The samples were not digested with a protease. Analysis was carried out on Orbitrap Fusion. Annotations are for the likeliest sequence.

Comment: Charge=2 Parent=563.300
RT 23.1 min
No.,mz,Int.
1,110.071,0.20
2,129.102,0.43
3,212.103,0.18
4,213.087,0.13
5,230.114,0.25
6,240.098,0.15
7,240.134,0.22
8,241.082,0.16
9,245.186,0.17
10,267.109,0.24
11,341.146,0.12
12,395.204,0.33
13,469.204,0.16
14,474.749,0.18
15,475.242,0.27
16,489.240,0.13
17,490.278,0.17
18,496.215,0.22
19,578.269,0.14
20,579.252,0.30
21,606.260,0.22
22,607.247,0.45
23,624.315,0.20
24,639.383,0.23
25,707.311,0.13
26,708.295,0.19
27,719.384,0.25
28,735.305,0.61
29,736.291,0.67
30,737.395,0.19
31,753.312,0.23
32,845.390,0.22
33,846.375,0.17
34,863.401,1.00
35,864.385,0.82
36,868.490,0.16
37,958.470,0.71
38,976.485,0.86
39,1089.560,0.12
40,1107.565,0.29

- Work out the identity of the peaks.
  110.071 imm(H) | 230.114 a2 | 240.098 b2-H2O | 241.082 b2-NH3 | 245.186 y2 | 267.109 int. HE | 341.146 b3-H2O | 395.204 int. HEK | 469.204 b4-H2O | 489.240 b8-NH3++ | 496.215 int. ETQH | 606.260 b5-H2O | 607.247 b5-NH3 | 639.383 y5 | 735.305 b6-H2O | 736.291 b6-NH3 | 753.312 b6 | 863.401 b7-H2O | 864.385 b7-NH3 | 868.490 y7 | 976.485 b8-H2O

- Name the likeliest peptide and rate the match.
  QETQHEKIL
Match confidence: very strong

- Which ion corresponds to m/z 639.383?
  m/z 639.383, ion y5, the last 5 residues (HEKIL), charge 1+.

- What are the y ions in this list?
  y2, y5 and y7.